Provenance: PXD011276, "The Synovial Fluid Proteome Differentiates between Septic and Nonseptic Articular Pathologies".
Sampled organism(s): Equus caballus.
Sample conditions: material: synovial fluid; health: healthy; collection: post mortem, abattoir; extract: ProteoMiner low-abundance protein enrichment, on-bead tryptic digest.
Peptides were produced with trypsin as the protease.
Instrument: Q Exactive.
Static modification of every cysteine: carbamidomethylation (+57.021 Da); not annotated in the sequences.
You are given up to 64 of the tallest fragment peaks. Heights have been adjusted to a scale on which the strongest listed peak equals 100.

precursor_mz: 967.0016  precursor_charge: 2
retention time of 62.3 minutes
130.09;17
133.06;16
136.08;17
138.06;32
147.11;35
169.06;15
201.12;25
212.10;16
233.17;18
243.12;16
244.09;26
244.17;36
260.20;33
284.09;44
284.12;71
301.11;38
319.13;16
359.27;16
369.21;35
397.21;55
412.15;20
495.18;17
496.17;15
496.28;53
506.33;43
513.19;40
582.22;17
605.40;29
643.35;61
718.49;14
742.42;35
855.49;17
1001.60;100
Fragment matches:
y1 +K 147.11
y2 +L 260.20
y3 +V 359.27
y4 +F 506.33
y5 +V 605.40
y6 +I 718.49
y9 +PAD 1001.60
y1-NH3 130.09
b2-H2O 169.06
b3-H2O 284.09
b4-H2O 412.15
b5-H2O 513.19
PAD internal 284.12
GDQ internal 301.11
IPAD internal 397.21
PADIV internal 496.28
PADIVF internal 643.35
Proposed peptide: EGDQTSSNIPADIVFVLK
Probability: 90%
Molecular formula: C85H137N21O30
Error: +2.4 ppm
Intensity explained: 66%
Organism: Equus caballus
Precursor neutral mass: 1931.989 Da
Residues the ladder does not order: E1-I9, P10-D12